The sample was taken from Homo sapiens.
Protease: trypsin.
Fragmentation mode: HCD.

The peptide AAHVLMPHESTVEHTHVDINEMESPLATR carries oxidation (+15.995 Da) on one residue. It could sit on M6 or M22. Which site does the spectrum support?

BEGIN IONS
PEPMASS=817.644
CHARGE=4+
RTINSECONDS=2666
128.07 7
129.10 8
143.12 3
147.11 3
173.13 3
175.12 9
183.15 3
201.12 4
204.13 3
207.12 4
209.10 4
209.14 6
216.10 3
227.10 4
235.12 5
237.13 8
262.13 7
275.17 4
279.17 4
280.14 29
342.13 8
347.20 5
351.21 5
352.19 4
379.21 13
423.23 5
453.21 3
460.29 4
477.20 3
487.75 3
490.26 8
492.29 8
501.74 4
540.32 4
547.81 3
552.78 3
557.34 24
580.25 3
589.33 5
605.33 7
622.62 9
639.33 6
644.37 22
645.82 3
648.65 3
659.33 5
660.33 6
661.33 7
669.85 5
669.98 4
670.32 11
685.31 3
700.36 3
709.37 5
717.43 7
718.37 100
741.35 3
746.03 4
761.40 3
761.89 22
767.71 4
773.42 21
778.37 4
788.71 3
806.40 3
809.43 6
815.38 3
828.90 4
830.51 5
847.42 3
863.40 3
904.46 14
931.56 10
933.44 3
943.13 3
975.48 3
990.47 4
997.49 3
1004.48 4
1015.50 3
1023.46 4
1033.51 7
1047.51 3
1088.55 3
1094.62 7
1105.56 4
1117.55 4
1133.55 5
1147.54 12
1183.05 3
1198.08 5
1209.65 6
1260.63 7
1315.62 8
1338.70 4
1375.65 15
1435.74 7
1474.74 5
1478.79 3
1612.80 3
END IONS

The peptide is AAHVLM[Oxidation]PHESTVEHTHVDINEMESPLATR; the site is M6. The site that agrees with y8+ at 904.46, y10+ at 1147.54 and y12+ at 1375.65 is M6 and not M22.

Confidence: very strong
Annotation:
mz,ion
173.13,internal TV-CO
175.12,y1+
201.12,internal TV
207.12,internal PH-CO
209.10,internal AH
209.14,internal HV-CO
235.12,internal PH
237.13,internal HV
262.13,b3-H2O+
279.17,y5++
280.14,b3+
347.20,y3+
351.21,a4+
379.21,b4+
453.21,internal THVD
460.29,y4+
492.29,b5+
501.74,b9++
540.32,y5-NH3+
557.34,y5+
639.33,b6+
644.37,y6+
669.98,b18+++
718.37,b7-H2O+
773.42,y7+
778.37,b14++
788.71,b21+++
806.40,y14++
828.90,b15++
904.46,y8+
1004.48,b18++
1033.51,y9+
1133.55,y20++
1147.54,y10+
1198.08,y21++
1260.63,y11+
1375.65,y12+